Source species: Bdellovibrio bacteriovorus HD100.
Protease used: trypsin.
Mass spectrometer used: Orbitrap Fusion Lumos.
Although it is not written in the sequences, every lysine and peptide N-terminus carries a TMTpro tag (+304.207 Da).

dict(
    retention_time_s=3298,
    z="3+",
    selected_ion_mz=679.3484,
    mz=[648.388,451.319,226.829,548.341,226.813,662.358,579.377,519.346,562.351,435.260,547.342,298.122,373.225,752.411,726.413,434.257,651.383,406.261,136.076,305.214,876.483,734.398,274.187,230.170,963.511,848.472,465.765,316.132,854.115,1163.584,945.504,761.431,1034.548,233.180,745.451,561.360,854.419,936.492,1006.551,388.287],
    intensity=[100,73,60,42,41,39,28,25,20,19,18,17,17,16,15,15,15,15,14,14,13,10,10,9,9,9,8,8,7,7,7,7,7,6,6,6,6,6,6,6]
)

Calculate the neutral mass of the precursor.
Neutral mass: 2035.023 Da; formula: (m/z − 1.00728) × 3.

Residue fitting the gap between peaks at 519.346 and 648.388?
The gap comes to 129.042. The residue that fits is glutamate (E), residue mass 129.043.

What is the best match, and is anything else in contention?
* TLEPMSAEM[Oxidation]M[Oxidation]QK: 99%

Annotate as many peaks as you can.
298.122 is internal-PMS-H2O, 305.214 is cleaved tag, 316.132 is internal-PMS, 406.261 is b1, 451.319 is y1, 519.346 is b2, 562.351 is y2-NH3, 579.377 is y2, 648.388 is b3, 726.413 is y3, 876.483 is b5, 945.504 is b6-H2O, 963.511 is b6, 1006.551 is a7, 1034.548 is b7, 1163.584 is b8